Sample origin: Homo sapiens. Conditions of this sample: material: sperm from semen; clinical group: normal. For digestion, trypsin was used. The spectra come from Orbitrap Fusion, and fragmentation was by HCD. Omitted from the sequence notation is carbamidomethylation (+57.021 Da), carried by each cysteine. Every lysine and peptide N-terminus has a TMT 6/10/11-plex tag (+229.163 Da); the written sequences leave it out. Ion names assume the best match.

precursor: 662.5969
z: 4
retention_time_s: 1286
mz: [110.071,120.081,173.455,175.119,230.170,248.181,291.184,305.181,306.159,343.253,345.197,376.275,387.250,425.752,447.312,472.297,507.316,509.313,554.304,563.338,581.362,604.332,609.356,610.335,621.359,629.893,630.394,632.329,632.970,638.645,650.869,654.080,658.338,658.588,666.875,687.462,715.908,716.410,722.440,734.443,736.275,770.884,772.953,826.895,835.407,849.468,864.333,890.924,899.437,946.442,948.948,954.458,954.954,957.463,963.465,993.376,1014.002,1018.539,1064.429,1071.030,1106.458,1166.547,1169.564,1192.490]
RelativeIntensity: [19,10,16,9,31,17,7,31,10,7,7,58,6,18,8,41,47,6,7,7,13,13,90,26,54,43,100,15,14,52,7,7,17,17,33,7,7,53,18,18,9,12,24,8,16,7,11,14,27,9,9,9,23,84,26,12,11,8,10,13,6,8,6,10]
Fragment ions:
imm. H 110.071
intact tag 230.170
b3^2+ 305.181
b1 343.253
y1 376.275
b5^2+ 425.752
b2 472.297
y2 507.316
b7^2+ 554.304
a3 581.362
y3-17 604.332
b3 609.356
y3 621.359
b13^3+ 638.645
precursor-17^4+ 658.338
precursor-17^4+ 13C 658.588
b4 722.440
y4 734.443
y10^2+ 770.884
y11-17^2+ 826.895
y11^2+ 835.407
y5 849.468
y12-17^2+ 890.924
y12^2+ 899.437
b13-17^2+ 948.948
y13-18^2+ 954.458
y13-17^2+ 954.954
b13^2+ 957.463
y13^2+ 963.465
b14^2+ 1014.002
b15^2+ 1071.030
First choice: IEHIQQEYRDEQDLNMK (near certain, 99%)
Modified residues: only the fixed ones; Elemental formula: C108[13C]8H185N29[15N]2O37S; Calculated mass: 2646.3477 Da; Mass error: +4.1 ppm; Share of listed intensity explained: 61%; Bonds covered: 12 of 16; Observed mass: 2646.358 Da